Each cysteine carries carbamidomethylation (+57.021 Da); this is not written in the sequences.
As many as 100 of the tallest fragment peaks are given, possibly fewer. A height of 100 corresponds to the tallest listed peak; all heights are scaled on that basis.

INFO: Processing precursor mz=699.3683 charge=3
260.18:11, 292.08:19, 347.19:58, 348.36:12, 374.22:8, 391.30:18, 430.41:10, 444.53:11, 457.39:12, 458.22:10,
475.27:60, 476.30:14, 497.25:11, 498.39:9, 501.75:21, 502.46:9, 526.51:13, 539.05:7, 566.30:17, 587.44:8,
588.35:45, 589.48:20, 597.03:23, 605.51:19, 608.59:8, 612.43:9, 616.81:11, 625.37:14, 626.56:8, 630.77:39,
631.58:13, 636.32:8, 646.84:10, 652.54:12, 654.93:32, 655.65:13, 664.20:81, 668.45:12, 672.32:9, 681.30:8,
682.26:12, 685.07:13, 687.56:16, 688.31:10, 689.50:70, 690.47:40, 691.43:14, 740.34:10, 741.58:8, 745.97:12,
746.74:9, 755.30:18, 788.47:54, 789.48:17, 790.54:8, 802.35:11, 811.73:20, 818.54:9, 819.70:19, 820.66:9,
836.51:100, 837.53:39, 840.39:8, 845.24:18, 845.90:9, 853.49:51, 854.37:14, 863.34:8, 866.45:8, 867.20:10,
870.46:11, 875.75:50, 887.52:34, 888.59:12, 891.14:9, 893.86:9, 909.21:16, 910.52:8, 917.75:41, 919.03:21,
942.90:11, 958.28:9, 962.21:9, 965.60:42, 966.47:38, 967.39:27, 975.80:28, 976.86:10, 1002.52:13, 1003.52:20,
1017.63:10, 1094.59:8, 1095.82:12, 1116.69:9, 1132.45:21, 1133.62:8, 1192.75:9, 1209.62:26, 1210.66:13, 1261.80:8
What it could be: {"VYKPSGGVVDEEFTLQSIK": "near certain, 99%"}
Molecular formula: C95H150N22O31 | Monoisotopic mass: 2095.0837 Da | Intensity explained: 55% | Cleavages seen: 13 of 18 | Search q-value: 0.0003 | Protein match: DNA-directed RNA polymerase subunit beta (rpoB, A0A7W0BZG7) | Position in protein: 330-348 | Neutral mass: 2095.083 Da | Order taken from the database: V1-Y2, P4-V8
Peak identities: y(2) = 260.18, y(3) = 347.19, y(4) = 475.27, y(5) = 588.35, y(6) = 689.50, y(7) = 836.51, y(8) = 965.60, y(9) = 1094.59, y(10) = 1209.62, y(10)++ = 605.51, y(11)++ = 654.93, y(16)++ = 853.49, y(17)++ = 917.75, b(3) = 391.30, b(8) = 788.47, b(9) = 887.52, b(9)++ = 444.53, b(10) = 1002.52, b(10)++ = 501.75, b(11)++ = 566.30, b(12)++ = 630.77, b(16)++ = 875.75, b(17)++ = 919.03, b(18)++ = 975.80, y(7)-H2O = 818.54, y(9)-H2O++ = 539.05, b(3)-NH3 = 374.22, b(16)-H2O++ = 866.45, b(7)-NH3 or y(6)-NH3 = 672.32, y(4) isotope = 476.30, y(5) isotope = 589.48, y(6) isotope = 690.47, b(8) isotope = 789.48, y(7) isotope = 837.53, b(9) isotope = 888.59, y(10) isotope = 1210.66

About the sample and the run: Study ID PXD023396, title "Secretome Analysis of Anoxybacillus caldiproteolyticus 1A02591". The sample material stems from Thermaerobacillus caldiproteolyticus. Sample details: strain: 1A02591; material: culture supernatant (secretome); medium: casein medium (0.3% casein, 0.2% yeast extract, artificial seawater, pH 7.5); time: 12 h growth at 55°C; extract: TCA/acetone precipitated proteins, trypsin digest; genome: JAEILW000000000. Proteolysis was carried out with trypsin. Acquired on LTQ Orbitrap Elite with CID. MS2 resolution: low (0.5 m/z tolerance).